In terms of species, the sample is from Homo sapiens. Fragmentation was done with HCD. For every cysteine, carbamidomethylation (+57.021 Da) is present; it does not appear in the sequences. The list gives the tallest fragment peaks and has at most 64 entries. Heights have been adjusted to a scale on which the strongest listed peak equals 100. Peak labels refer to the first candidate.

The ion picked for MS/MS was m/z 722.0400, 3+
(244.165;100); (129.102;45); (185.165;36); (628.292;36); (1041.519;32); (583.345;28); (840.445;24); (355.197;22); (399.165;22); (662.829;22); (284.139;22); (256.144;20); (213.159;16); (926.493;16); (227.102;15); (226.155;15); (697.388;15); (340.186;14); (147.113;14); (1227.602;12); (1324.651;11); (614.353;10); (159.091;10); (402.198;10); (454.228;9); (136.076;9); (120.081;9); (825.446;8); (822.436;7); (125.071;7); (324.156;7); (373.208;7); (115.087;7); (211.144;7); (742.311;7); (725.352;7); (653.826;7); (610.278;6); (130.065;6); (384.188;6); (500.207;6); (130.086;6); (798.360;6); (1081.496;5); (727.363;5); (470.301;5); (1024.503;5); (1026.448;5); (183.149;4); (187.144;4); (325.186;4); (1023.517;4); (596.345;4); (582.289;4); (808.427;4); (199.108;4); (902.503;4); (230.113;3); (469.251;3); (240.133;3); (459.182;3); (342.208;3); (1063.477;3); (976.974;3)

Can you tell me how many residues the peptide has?
Length: 19 residues.

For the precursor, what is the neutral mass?
The neutral mass is 2163.098 Da, from (m/z − 1.00728) × 3.

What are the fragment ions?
[(147.113, "y1"), (244.165, "y2"), (373.208, "y3"), (583.345, "y5"), (697.388, "y6"), (825.446, "y7"), (926.493, "y8"), (1041.519, "y9"), (1227.602, "y10"), (1324.651, "y11"), (662.829, "y11(2+)"), (213.159, "b2"), (470.301, "b4"), (614.353, "b6"), (840.445, "b8"), (469.251, "b9(2+)"), (129.102, "y1-H2O"), (130.086, "y1-NH3"), (226.155, "y2-H2O"), (355.197, "y3-H2O"), (808.427, "y7-NH3"), (1023.517, "y9-H2O"), (1024.503, "y9-NH3"), (653.826, "y11-H2O(2+)"), (596.345, "b6-H2O"), (822.436, "b8-H2O"), (725.352, "b13-H2O(2+)"), (185.165, "a2"), (183.149, "int(PL-CO)"), (199.108, "int(PE-CO)"), (211.144, "int(PL)"), (227.102, "int(PE)"), (230.113, "int(TQ)"), (256.144, "int(PW-CO)"), (284.139, "int(PW)"), (324.156, "int(PEP)"), (325.186, "int(NPL)"), (340.186, "int(PLE)"), (399.165, "int(PWD)"), (402.198, "int(KEGS)"), (454.228, "int(NPLE)"), (459.182, "int(DTQN)"), (742.311, "int(PWDTQN)"), (159.091, "W immonium")]

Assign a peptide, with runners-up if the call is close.
1) LVKEGSPEPWDTQNPLEPK - fairly confident

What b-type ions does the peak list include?
b2, b4, b6, b8 and b9.

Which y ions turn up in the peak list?
y1, y2, y3, y5, y6, y7, y8, y9, y10 and y11.

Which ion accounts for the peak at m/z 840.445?
The annotation at m/z 840.445 is b8, which stands for the first 8 residues (LVKEGSPE), charge 1+.

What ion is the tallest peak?
The annotation at m/z 244.165 is y2, which stands for the last 2 residues (PK), charge 1+.